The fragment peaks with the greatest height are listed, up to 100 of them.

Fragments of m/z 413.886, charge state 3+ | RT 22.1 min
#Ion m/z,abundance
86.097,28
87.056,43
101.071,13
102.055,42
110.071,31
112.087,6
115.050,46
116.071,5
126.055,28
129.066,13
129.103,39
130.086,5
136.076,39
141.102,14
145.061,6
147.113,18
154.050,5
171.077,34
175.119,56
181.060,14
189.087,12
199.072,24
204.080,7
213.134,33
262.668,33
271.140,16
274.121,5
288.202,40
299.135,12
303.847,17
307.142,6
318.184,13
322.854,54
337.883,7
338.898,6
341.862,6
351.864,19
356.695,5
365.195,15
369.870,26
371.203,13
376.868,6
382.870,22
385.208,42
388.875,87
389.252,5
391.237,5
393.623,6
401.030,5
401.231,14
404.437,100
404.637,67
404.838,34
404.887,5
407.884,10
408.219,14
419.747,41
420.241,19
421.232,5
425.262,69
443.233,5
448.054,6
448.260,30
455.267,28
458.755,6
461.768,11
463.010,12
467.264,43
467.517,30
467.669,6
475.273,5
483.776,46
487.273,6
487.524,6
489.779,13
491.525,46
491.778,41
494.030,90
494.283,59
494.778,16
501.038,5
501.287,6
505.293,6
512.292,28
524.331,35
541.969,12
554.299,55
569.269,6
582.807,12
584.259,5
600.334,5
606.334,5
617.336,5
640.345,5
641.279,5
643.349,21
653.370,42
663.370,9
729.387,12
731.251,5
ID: ESGAK[GG]EVHIR
Conf.: firm, 99%
Modifications: a diglycine remnant of ubiquitin on K5; Protein's organism: Mus musculus; Residues the ladder does not order: E1-S2
Identified fragments: y3 425.26 | y1 175.12 | y7+++ 322.85 | y7++ 483.78 | y5 653.37 | a1 102.06 | y2 288.20 | y4 524.33 | y4++ 262.67 | y3++ 213.13 | H immonium 110.07 | y6++ 448.26 | L/I immonium 86.10 | y8++ 512.29 | b2-H2O 199.07 | prec-H2O+++ iso1 408.22 | internal-GAK[GG] 371.20 | y5-H2O++ 318.18 | a2 189.09 | prec-H2O+++ 407.88 | y8+++ 341.86 | R-NH3 immonium 112.09 | b5-H2O 569.27 | y7-NH3++ 475.27

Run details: The sample was obtained from Mus musculus. Conditions of this sample: material: macrophages; treatment: lipopolysaccharide; extract: K-ε-GG ubiquitin remnant peptide enrichment. enzyme=trypsin. The instrument was Q Exactive, and the fragmentation method was HCD.